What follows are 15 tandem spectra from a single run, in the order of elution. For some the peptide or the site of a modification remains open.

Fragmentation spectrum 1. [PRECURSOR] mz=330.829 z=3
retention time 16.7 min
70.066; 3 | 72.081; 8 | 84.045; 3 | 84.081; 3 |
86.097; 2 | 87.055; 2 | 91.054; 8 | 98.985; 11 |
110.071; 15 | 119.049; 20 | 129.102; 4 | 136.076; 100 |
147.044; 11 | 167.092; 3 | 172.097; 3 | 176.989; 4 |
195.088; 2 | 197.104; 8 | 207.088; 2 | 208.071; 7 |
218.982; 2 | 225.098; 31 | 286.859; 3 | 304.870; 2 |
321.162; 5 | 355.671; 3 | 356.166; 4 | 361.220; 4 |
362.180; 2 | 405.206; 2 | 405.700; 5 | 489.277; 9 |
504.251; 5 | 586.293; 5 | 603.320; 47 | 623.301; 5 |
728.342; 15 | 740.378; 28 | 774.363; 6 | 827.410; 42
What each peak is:
361.22  y3+
489.28  y4+
603.32  y5+
740.38  y6+
827.41  y7+
586.29  y5-NH3+
362.18  y6-NH3++
405.21  y7-H2O++
197.10  int. SH-CO
207.09  int. SH-H2O
225.10  int. SH
72.08  V immonium
84.05  Q-NH3 immonium
87.06  N immonium
110.07  H immonium
136.08  Y immonium
Candidates, best first:
1) YSHNQRSV, probability 99%
Monoisotopic mass: 989.4679 Da | Matched intensity: 70% | Bond coverage: 5 of 7 | Source protein: LisH domain-containing protein ARMC9 (ARMC9, Q7Z3E5) | Precursor neutral mass: 989.465 Da

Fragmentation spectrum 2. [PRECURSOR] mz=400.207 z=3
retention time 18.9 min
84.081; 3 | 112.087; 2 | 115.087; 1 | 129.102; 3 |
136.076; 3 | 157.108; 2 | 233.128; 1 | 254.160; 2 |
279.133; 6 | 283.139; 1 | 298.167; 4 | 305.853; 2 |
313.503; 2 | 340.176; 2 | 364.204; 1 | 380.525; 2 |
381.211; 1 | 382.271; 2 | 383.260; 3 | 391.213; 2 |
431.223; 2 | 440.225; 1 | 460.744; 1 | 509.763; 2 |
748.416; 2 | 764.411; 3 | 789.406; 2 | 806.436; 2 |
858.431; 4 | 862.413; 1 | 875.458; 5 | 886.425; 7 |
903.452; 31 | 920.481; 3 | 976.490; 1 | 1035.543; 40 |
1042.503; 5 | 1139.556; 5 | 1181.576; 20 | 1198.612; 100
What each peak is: nothing assigned
Candidates, best first: unassigned
Precursor neutral mass: 1197.599 Da

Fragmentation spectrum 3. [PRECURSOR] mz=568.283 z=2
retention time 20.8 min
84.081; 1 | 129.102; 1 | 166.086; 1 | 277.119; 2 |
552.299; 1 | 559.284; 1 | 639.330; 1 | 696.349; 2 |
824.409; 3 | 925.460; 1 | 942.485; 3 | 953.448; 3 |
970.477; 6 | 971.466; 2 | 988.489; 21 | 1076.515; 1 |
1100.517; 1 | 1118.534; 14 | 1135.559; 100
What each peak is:
166.09  y1+
970.48  b8+
277.12  y2-H2O+
552.30  b4-NH3+
639.33  b5-NH3+
696.35  b6-NH3+
824.41  b7-NH3+
953.45  b8-NH3+
942.49  a8+
559.28  p-H2O++
1135.56  p+
Candidates, best first:
1) RQRQSGQEF, probability 60%
Precursor neutral mass: 1134.551 Da

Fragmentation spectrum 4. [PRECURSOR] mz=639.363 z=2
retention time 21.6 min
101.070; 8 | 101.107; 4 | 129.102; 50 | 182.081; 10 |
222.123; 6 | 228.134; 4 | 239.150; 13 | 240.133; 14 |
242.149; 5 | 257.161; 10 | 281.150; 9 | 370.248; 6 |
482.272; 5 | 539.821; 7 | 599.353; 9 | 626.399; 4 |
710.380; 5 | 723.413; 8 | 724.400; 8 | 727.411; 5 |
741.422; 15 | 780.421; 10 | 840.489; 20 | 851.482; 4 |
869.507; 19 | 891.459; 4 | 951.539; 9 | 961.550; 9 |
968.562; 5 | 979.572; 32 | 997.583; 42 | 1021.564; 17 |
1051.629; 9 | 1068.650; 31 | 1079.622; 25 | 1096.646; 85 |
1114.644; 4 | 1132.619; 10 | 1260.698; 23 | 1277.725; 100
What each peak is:
182.08  y1+
281.15  y2+
780.42  y6+
1021.56  y8+
257.16  b2+
370.25  b3+
626.40  b5+
741.42  b6+
869.51  b7+
997.58  b8+
1096.65  b9+
891.46  y7-NH3+
1132.62  y9-NH3+
239.15  b2-H2O+
240.13  b2-NH3+
723.41  b6-H2O+
724.40  b6-NH3+
979.57  b8-H2O+
1079.62  b9-NH3+
539.82  b9-H2O++
101.11  a1+
1068.65  a9+
1277.73  p+
228.13  int. QV
242.15  int. QL
101.07  Q immonium
Candidates, best first:
1) KQLQKDKQVY, probability 99%
Monoisotopic mass: 1276.7139 Da | Matched intensity: 76% | Bond coverage: 8 of 9 | Source protein: Guanine nucleotide-binding protein G(s) subunit alpha isoforms short (GNAS, P63092) | Precursor neutral mass: 1276.711 Da

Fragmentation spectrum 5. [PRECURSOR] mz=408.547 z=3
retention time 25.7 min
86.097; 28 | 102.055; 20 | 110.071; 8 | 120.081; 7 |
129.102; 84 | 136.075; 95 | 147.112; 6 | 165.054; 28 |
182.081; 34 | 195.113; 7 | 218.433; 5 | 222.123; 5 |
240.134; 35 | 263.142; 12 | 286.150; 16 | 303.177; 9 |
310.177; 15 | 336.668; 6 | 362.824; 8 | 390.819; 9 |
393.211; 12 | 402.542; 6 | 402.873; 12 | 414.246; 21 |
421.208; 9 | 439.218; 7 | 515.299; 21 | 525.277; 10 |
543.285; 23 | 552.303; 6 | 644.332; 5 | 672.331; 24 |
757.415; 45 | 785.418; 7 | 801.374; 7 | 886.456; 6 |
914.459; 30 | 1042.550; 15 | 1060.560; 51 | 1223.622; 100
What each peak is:
182.08  y1+
310.18  y2+
439.22  y3+
552.30  y4+
286.15  b2+
414.25  b3+
543.29  b4+
672.33  b5+
336.67  b5++
785.42  b6+
393.21  b6++
914.46  b7+
1042.55  b8+
421.21  y3-H2O+
525.28  b4-H2O+
263.14  b4-H2O++
644.33  a5+
757.42  a6+
886.46  a7+
402.54  p-H2O+++
402.87  p-NH3+++
1223.62  p+
86.10  L/I immonium
102.06  E immonium
136.08  Y immonium
Candidates, best first:
1) REKEEIEKY, probability 99%
Monoisotopic mass: 1222.6194 Da | Matched intensity: 66% | Bond coverage: 7 of 8 | Source protein: Pre-mRNA-processing factor 6 (PRPF6, O94906) | Precursor neutral mass: 1222.619 Da

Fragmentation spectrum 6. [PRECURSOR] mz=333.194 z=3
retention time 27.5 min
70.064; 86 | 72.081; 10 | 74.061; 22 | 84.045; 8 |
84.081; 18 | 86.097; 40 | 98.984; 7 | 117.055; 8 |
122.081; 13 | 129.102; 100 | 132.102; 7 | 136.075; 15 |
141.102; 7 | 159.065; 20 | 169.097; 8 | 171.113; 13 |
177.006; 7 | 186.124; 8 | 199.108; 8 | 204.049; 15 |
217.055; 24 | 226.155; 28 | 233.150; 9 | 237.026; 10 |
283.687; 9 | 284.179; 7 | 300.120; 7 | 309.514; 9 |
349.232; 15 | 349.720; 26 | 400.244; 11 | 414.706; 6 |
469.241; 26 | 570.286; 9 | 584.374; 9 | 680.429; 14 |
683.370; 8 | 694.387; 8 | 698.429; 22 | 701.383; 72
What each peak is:
132.10  y1+
233.15  y2+
701.38  y7+
309.51  y9+++
169.10  b2+
683.37  y7-H2O+
141.10  a2+
469.24  int. PADGK
570.29  int. PADGKT
70.06  P immonium
74.06  T immonium
84.08  K-NH3 immonium
86.10  L/I immonium
Candidates, best first:
1) APKPADGKTI, probability 90%
Monoisotopic mass: 996.5604 Da | Matched intensity: 43% | Bond coverage: 5 of 9 | Source protein: Zinc finger CCHC domain-containing protein 2 (ZCCHC2, Q9C0B9) | Precursor neutral mass: 996.560 Da

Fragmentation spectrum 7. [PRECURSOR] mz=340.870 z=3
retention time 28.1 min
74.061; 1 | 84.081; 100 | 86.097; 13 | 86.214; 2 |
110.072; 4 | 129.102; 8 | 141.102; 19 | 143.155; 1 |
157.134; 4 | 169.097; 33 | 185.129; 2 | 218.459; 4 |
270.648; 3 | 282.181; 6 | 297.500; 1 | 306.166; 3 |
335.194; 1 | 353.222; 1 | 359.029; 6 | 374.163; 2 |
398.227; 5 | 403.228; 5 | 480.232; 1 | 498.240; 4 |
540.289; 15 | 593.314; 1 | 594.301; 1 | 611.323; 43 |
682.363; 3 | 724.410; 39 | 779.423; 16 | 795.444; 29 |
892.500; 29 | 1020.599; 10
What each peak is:
403.23  y3+
540.29  y4+
270.65  y4++
611.32  y5+
306.17  y5++
724.41  y6+
795.44  y7+
398.23  y7++
892.50  y8+
593.31  y5-H2O+
594.30  y5-NH3+
335.19  p-NH3+++
1020.60  p+
141.10  int. PA-CO
157.13  int. AI-CO
169.10  int. PA
185.13  int. AI
282.18  int. PAI
480.23  int. AHRD
84.08  K-NH3 immonium
86.10  L/I immonium
110.07  H immonium
Candidates, best first:
1) KPAIAHRDL, probability 85%
2) KPAIAHRDI, probability 15%
I/L variants: identical fragment masses.
Monoisotopic mass: 1019.5876 Da | Matched intensity: 88% | Bond coverage: 6 of 8 | Precursor neutral mass: 1019.588 Da

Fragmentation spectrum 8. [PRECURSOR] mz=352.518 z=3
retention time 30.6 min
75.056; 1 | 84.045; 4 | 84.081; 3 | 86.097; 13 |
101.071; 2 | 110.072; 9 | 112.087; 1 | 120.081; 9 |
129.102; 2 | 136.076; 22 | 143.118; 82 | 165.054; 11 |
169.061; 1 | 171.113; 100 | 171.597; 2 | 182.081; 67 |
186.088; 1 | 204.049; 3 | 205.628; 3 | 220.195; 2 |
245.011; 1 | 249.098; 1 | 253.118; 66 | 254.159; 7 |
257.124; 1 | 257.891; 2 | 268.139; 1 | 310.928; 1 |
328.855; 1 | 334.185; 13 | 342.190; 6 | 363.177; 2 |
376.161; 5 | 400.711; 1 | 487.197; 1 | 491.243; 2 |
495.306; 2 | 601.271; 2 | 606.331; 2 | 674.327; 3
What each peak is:
182.08  y1+
376.16  y3+
601.27  y5+
186.09  b2+
342.19  b3+
171.60  b3++
487.20  y4-NH3+
491.24  y8-NH3++
169.06  b2-NH3+
400.71  b7-NH3++
363.18  int. PQH
495.31  int. QRLP
84.05  Q-NH3 immonium
86.10  L/I immonium
101.07  Q immonium
110.07  H immonium
112.09  R-NH3 immonium
136.08  Y immonium
Candidates, best first:
1) GQRLPQHGY, probability 99%
Monoisotopic mass: 1054.5308 Da | Matched intensity: 32% | Bond coverage: 5 of 8 | Source protein: Zinc finger MIZ domain-containing protein 2 (ZMIZ2, Q8NF64) | Precursor neutral mass: 1054.532 Da

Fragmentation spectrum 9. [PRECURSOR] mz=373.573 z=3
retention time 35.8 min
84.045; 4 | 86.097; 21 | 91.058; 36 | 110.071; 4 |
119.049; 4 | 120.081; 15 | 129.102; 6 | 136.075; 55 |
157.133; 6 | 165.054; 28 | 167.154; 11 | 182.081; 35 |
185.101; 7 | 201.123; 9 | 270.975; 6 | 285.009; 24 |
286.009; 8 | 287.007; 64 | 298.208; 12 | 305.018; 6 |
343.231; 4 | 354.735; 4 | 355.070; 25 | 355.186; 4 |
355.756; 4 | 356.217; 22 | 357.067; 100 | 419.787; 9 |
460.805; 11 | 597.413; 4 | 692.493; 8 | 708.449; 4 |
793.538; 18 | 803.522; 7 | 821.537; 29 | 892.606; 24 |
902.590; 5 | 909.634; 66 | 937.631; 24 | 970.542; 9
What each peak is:
182.08  y1+
597.41  b5+
355.76  b6++
419.79  b7++
937.63  b8+
692.49  b6-H2O+
821.54  b7-NH3+
460.81  b8-NH3++
157.13  a2+
909.63  a8+
84.05  Q-NH3 immonium
86.10  L/I immonium
136.08  Y immonium
Candidates, best first:
1) ALRKKLQVY, probability 99%
Monoisotopic mass: 1117.6972 Da | Matched intensity: 37% | Bond coverage: 4 of 8 | Source protein: Kinesin-like protein KIF18B (KIF18B, Q86Y91) | Precursor neutral mass: 1117.697 Da

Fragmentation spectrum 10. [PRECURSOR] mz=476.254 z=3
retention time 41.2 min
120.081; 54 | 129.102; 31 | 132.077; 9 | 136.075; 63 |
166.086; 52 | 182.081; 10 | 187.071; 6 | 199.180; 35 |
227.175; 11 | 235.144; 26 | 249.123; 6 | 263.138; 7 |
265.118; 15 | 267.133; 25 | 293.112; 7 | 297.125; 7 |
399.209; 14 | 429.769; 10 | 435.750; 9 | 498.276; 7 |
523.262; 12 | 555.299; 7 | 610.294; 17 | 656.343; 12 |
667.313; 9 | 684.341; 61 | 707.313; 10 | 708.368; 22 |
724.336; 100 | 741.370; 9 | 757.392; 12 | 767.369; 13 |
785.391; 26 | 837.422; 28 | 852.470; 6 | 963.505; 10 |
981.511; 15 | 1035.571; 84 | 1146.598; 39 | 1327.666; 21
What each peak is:
166.09  y1+
297.13  y2+
1035.57  y8+
1327.67  y10+
263.14  b2+
1146.60  y9-H2O+
235.14  a2+
120.08  F immonium
136.08  Y immonium
Candidates, best first:
1) VYEPKEQKKMF, probability 90%
Monoisotopic mass: 1425.7326 Da | Matched intensity: 39% | Bond coverage: 5 of 10 | Source protein: Gamma-interferon-inducible protein 16 (IFI16, Q16666) | Precursor neutral mass: 1425.740 Da
Further peaks fit a co-eluting peptide: NQRVGETF, 2+, precursor 475.74. Ions: y2+ 267.13, b3+ 399.21, b4+ 498.28, b5+ 555.30, b6+ 684.34, y6+ 708.37, b7+ 785.39

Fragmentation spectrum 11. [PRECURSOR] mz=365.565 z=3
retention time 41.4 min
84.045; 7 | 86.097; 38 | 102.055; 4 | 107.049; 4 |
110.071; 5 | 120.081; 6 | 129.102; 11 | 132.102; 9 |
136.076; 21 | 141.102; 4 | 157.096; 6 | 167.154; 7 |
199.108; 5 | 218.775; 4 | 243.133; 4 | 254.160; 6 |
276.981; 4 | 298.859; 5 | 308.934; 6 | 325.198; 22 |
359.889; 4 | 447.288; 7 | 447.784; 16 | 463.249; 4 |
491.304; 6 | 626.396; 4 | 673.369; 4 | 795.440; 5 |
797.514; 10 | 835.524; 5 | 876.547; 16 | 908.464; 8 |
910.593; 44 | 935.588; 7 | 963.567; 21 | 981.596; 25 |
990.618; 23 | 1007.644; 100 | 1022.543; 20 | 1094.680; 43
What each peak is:
132.10  y1+
626.40  y5+
910.59  y7+
1007.64  y8+
157.10  b3++
835.52  b7+
243.13  y2-NH3+
447.29  y7-NH3++
990.62  y8-NH3+
359.89  p-NH3+++
1094.68  p+
254.16  int. RP
84.05  Q-NH3 immonium
86.10  L/I immonium
Candidates, best first:
1) SPKRPRLQL, probability 99%
Monoisotopic mass: 1093.6720 Da | Matched intensity: 55% | Bond coverage: 6 of 8 | Source protein: Proline-rich protein 14 (PRR14, Q9BWN1) | Precursor neutral mass: 1093.673 Da

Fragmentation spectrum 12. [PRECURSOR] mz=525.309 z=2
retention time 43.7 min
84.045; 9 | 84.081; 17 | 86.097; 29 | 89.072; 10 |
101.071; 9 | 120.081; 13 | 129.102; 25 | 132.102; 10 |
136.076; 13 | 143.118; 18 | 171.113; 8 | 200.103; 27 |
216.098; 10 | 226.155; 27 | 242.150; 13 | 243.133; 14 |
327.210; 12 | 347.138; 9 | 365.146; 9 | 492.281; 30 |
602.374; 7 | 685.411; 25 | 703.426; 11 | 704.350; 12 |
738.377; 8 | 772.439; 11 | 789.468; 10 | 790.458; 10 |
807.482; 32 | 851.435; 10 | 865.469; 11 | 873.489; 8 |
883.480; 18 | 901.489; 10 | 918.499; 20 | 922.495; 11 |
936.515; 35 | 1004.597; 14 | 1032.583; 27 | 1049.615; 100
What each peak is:
132.10  y1+
171.11  b2+
327.21  b3+
602.37  b5+
703.43  b6+
790.46  b7+
242.15  y2-H2O+
243.13  y2-NH3+
685.41  b6-H2O+
772.44  b7-H2O+
901.49  b8-NH3+
143.12  a2+
1049.62  p+
84.05  Q-NH3 immonium
84.08  K-NH3 immonium
86.10  L/I immonium
101.07  Q immonium
120.08  F immonium
Candidates, best first:
1) AVRKFTSQL, probability 99%
Monoisotopic mass: 1048.6029 Da | Matched intensity: 46% | Bond coverage: 6 of 8 | Source protein: Dihydroxyacetone phosphate acyltransferase (GNPAT, O15228) | Precursor neutral mass: 1048.603 Da

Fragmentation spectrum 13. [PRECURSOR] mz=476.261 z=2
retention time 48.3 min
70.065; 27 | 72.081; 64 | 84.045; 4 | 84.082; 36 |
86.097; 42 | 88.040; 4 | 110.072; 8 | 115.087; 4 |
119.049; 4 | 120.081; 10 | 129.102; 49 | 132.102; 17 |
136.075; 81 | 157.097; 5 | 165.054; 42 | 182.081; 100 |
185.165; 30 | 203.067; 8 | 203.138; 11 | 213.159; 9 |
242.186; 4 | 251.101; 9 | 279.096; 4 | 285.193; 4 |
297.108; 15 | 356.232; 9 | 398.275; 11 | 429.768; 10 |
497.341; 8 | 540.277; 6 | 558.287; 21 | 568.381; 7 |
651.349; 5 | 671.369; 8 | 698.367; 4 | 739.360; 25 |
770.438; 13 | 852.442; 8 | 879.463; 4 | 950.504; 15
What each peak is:
182.08  y1+
297.11  y2+
739.36  y7+
852.44  y8+
213.16  b2+
398.28  b4+
497.34  b5+
568.38  b6+
770.44  b8+
279.10  y2-H2O+
185.17  a2+
129.10  int. GV-CO
157.10  int. GV
203.07  int. SD
242.19  int. LK
285.19  int. KGV
72.08  V immonium
84.08  K-NH3 immonium
86.10  L/I immonium
88.04  D immonium
136.08  Y immonium
Candidates, best first:
1) VLKGVASDY, probability 99%
Monoisotopic mass: 950.5073 Da | Matched intensity: 71% | Bond coverage: 7 of 8 | Source protein: Intermembrane lipid transfer protein VPS13B (VPS13B, Q7Z7G8) | Precursor neutral mass: 950.507 Da

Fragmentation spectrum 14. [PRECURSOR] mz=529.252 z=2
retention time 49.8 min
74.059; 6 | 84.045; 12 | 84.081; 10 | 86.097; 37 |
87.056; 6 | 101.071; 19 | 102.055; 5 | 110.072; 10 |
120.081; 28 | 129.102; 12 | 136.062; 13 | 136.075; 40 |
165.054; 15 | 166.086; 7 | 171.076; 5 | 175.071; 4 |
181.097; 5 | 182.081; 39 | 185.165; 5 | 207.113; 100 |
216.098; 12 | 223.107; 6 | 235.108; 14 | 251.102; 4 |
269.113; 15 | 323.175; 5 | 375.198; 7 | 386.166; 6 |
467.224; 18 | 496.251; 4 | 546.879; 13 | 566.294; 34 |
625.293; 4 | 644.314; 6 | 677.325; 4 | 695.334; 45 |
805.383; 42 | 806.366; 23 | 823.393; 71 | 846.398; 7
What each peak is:
182.08  y1+
467.22  y3+
566.29  y4+
695.33  y5+
823.39  y6+
235.11  b2+
677.33  y5-H2O+
805.38  y6-H2O+
806.37  y6-NH3+
207.11  a2+
84.05  E-H2O immonium
101.07  Q immonium
102.06  E immonium
120.08  F immonium
136.08  Y immonium
Candidates, best first:
1) SFQEVREY, probability 99%
Monoisotopic mass: 1056.4876 Da | Matched intensity: 69% | Bond coverage: 5 of 7 | Source protein: Cell division cycle 7-related protein kinase (CDC7, O00311) | Precursor neutral mass: 1056.489 Da

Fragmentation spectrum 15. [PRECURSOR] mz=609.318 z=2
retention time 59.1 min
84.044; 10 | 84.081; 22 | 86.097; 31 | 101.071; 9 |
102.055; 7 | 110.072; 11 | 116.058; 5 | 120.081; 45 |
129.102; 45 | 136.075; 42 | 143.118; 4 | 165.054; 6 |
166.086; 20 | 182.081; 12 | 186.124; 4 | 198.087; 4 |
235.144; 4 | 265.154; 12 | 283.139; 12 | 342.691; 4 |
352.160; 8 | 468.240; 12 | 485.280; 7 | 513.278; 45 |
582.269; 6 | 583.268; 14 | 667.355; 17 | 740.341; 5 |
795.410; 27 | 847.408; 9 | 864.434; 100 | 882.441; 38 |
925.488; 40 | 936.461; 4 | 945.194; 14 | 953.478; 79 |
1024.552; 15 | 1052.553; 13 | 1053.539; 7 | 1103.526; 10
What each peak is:
166.09  y1+
265.15  y2+
513.28  b4+
667.36  b6+
795.41  b7+
882.44  b8+
953.48  b9+
1052.55  b10+
864.43  b8-H2O+
468.24  b9-H2O++
485.28  a4+
925.49  a9+
1024.55  a10+
283.14  int. PGQ
84.04  E-H2O immonium
86.10  L/I immonium
101.07  Q immonium
102.06  E immonium
120.08  F immonium
Candidates, best first:
1) RINEPGQSAVF, probability 99%
Monoisotopic mass: 1216.6200 Da | Matched intensity: 69% | Bond coverage: 6 of 10 | Source protein: E3 ubiquitin-protein ligase HERC2 (HERC2, O95714) | Precursor neutral mass: 1216.621 Da

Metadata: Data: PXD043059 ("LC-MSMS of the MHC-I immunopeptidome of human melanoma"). Organism(s): Homo sapiens. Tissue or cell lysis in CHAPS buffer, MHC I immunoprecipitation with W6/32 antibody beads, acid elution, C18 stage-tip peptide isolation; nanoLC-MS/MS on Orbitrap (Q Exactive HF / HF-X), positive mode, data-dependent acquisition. Sample details: extract: MHC class I immunoprecipitated peptides. No enzymatic digestion preceded the measurement of these peptides.